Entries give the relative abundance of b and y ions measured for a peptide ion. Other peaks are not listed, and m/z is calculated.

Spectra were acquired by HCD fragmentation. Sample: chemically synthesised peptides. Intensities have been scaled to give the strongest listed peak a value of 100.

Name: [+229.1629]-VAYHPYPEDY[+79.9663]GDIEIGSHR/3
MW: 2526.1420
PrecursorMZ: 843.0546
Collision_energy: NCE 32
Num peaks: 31
175.119 16 y1
312.178 6 y2
329.239 7 b1
350.703 66 b4(2+)
399.229 21 b5(2+)
400.276 10 b2
456.231 25 y4
480.761 52 b6(2+)
529.287 3 b7(2+)
563.339 51 b3
569.315 17 y5
593.808 7 b8(2+)
613.764 2 y10(2+)
651.322 14 b9(2+)
698.358 15 y6
700.398 100 b4
772.837 5 b10(2+)
784.325 92 y13(2+)
797.451 4 b5
811.442 100 y7
858.861 40 b12(2+)
865.857 8 y14(2+)
914.383 20 y15(2+)
926.469 10 y8
960.514 27 b6
979.924 13 b14(2+)
983.490 30 y9
1226.520 7 y10
1341.547 6 y11
1470.590 4 y12
1567.642 31 y13

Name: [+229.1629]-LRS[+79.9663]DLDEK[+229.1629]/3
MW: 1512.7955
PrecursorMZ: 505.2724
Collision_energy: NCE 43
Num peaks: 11
250.181 36 b2(2+)
253.163 3 y2(2+)
333.681 15 b3(2+)
343.254 20 b1
376.276 68 y1
391.194 25 b4(2+)
499.355 3 b2
505.318 100 y2
620.345 33 y3
733.429 19 y4
848.456 4 y5

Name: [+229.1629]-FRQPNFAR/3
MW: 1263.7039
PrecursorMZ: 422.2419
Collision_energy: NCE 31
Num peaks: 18
175.119 62 y1
246.156 27 y2
267.173 57 b2(2+)
302.664 26 y5(2+)
331.203 22 b3(2+)
377.239 19 b1
379.729 1 b4(2+)
393.224 39 y3
436.751 57 b5(2+)
444.744 7 y7(2+)
507.267 34 y4
510.285 49 b6(2+)
533.340 34 b2
545.803 49 b7(2+)
604.320 100 y5
732.379 19 y6
872.494 6 b5
1019.562 2 b6

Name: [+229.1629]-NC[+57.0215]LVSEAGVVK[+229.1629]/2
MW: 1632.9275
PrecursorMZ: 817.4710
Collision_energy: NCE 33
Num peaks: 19
344.213 17 b1
376.276 100 y1
475.344 35 y2
504.244 49 b2
617.328 85 b3
631.434 17 y4
702.471 44 y5
716.396 78 b4
803.428 15 b5
831.514 12 y6
918.546 83 y7
932.471 50 b6
1003.508 32 b7
1017.614 41 y8
1060.529 38 b8
1130.698 14 y9
1159.598 51 b9
1258.666 31 b10
1290.729 11 y10

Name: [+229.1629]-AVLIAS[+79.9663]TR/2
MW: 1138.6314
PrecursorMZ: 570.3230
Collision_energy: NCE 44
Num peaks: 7
175.119 50 y1
276.167 19 y2
301.207 62 b1
400.276 77 b2
513.360 100 b3
626.444 28 b4
697.481 5 b5

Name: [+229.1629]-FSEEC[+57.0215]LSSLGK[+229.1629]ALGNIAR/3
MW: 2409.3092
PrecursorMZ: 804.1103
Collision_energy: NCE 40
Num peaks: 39
175.119 100 y1
246.156 15 y2
359.240 9 y3
377.239 51 b1
464.271 28 b2
530.305 31 y5
536.345 11 y8(2+)
564.856 14 y9(2+)
593.313 52 b3
621.398 12 y10(2+)
643.389 22 y6
664.914 10 y11(2+)
708.430 13 y12(2+)
714.426 40 y7
722.356 75 b4
764.972 8 y13(2+)
844.988 16 y14(2+)
848.953 26 b11(2+)
882.386 67 b5
884.471 13 b12(2+)
909.509 12 y15(2+)
941.013 7 b13(2+)
969.524 8 b14(2+)
974.030 7 y16(2+)
995.471 24 b6
1017.546 37 y17(2+)
1026.545 32 b15(2+)
1071.684 7 y8
1082.503 24 b7
1083.088 8 b16(2+)
1118.606 25 b17(2+)
1169.535 14 b8
1241.789 14 y10
1282.619 9 b9
1328.821 19 y11
1339.640 8 b10
1415.853 28 y12
1528.937 10 y13
1688.968 8 y14

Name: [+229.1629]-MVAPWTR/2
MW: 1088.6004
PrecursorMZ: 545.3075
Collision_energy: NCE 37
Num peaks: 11
175.119 100 y1
276.167 9 y2
361.211 56 b1
460.279 62 b2
462.246 2 y3
559.299 28 y4
628.369 13 b4
630.336 27 y5
729.404 43 y6
814.448 34 b5
915.496 20 b6

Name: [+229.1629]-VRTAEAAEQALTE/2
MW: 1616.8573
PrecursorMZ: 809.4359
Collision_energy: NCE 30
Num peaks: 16
148.060 4 y1
249.108 18 y2
362.192 2 y3
464.774 2 b7(2+)
529.296 9 b8(2+)
593.325 53 b9(2+)
628.843 100 b10(2+)
685.385 45 b11(2+)
735.909 22 b12(2+)
786.467 2 b5
857.504 2 b6
928.541 2 b7
1057.584 6 b8
1185.642 4 b9
1256.680 6 b10
1369.764 3 b11

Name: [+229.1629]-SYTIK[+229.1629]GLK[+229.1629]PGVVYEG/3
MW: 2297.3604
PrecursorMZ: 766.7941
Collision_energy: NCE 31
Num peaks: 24
205.082 4 y2
317.202 8 b1
368.145 8 y3
467.214 1 y4
480.266 5 b2
526.331 16 b5(2+)
554.842 5 b6(2+)
581.313 5 b3
611.384 100 b7(2+)
694.397 4 b4
720.356 29 y7
790.013 55 b8(2+)
802.992 5 y11(2+)
838.539 5 b9(2+)
859.534 3 y12(2+)
867.050 3 b10(2+)
910.058 4 y13(2+)
916.584 10 b11(2+)
966.118 13 b12(2+)
991.590 5 y14(2+)
1047.650 3 b13(2+)
1051.655 1 b5
1077.614 4 y8
1247.720 4 y10

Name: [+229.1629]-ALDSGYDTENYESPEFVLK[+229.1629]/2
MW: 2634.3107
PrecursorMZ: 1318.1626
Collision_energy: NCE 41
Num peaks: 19
301.207 66 b1
376.276 66 y1
414.291 30 b2
489.360 45 y2
529.318 100 b3
588.428 15 y3
616.350 17 b4
673.372 24 b5
735.497 12 y4
836.435 12 b6
864.539 1 y5
951.462 39 b7
961.592 15 y6
1048.624 6 y7
1052.510 5 b8
1177.667 2 y8
1181.552 6 b9
1295.595 6 b10
1587.701 1 b12

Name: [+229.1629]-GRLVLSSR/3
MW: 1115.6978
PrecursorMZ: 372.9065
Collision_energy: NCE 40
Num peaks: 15
175.119 100 y1
222.150 45 b2(2+)
262.151 13 y2
278.692 7 b3(2+)
287.192 17 b1
328.226 13 b4(2+)
349.183 48 y3
384.768 5 b5(2+)
415.764 1 y7(2+)
428.284 5 b6(2+)
443.293 2 b2
462.267 60 y4
561.336 28 y5
655.445 3 b4
674.420 17 y6

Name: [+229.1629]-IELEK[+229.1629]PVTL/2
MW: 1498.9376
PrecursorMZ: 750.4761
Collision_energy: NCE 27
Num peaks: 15
233.150 4 y2
343.254 38 b1
429.271 16 y4
472.297 31 b2
536.344 83 b5(2+)
584.871 7 b6(2+)
585.381 16 b3
634.405 100 b7(2+)
684.929 90 b8(2+)
714.424 26 b4
786.529 26 y5
915.571 10 y6
1028.655 12 y7
1071.681 9 b5
1157.698 17 y8